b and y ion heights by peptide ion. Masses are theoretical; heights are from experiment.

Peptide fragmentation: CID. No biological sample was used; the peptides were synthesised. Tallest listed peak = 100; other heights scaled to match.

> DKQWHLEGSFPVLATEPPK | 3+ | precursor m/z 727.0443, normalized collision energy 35
244.129 3 b2
341.218 24 y3
348.167 1 b5 2+
372.188 1 b3
404.709 2 b6 2+
469.230 8 b7 2+
470.261 6 y4
476.279 58 y9 2+
497.741 2 b8 2+
541.257 9 b9 2+
549.813 7 y10 2+
558.267 3 b4
571.309 16 y5
593.329 2 y11 2+
614.791 79 b10 2+
621.840 1 y12 2+
642.346 38 y6
663.317 17 b11 2+
686.361 3 y13 2+
695.326 16 b5
712.852 27 b12 2+
742.903 2 y14 2+
755.430 51 y7
769.394 27 b13 2+
804.912 18 b14 2+
808.410 5 b6
811.433 9 y15 2+
854.498 17 y8
855.436 15 b15 2+
904.473 9 y16 2+
919.957 29 b16 2+
937.453 4 b7
951.551 100 y9
968.484 8 b17 2+
994.474 3 b8
1017.010 2 b18 2+
1081.506 7 b9
1098.619 6 y10
1185.651 1 y11
1228.575 27 b10
1242.673 6 y12
1371.715 2 y13

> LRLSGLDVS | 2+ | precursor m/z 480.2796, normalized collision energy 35
205.118 3 y2
270.192 2 b2
320.145 2 y3
378.224 5 b7 2+
383.277 1 b3
427.758 100 b8 2+
470.309 4 b4
640.414 8 b6
690.367 1 y7
755.441 19 b7
854.509 11 b8

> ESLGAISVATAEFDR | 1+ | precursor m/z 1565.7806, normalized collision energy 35
437.214 40 y3
637.294 26 y5
738.342 21 y6
757.409 13 b8
809.379 51 y7
828.446 6 b9
908.447 45 y8
995.479 49 y9
1000.531 4 b11
1108.563 30 y10
1129.573 28 b12
1179.600 43 y11
1236.622 53 y12
1349.706 53 y13
1436.738 100 y14